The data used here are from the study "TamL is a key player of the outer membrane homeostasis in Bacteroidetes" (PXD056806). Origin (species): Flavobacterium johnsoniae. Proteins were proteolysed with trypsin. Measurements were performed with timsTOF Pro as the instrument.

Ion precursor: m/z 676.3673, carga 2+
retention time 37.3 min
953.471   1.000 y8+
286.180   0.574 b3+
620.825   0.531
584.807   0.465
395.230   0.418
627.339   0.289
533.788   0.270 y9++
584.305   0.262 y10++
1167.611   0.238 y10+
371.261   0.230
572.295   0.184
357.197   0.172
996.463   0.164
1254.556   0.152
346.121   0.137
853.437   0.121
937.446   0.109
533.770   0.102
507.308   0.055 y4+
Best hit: IATITDETGKFR (0.90)
Modifications: none
Molecular formula: C59H98N16O20
Precursor error: +4.2 ppm
Protein: TonB-linked outer membrane protein, SusC/RagA family (SAMN05444388_109154, A0A1M5S7W4)
Location: 65-76
Residues whose order the peaks leave open: I1-A2, T5-T8, G9-R12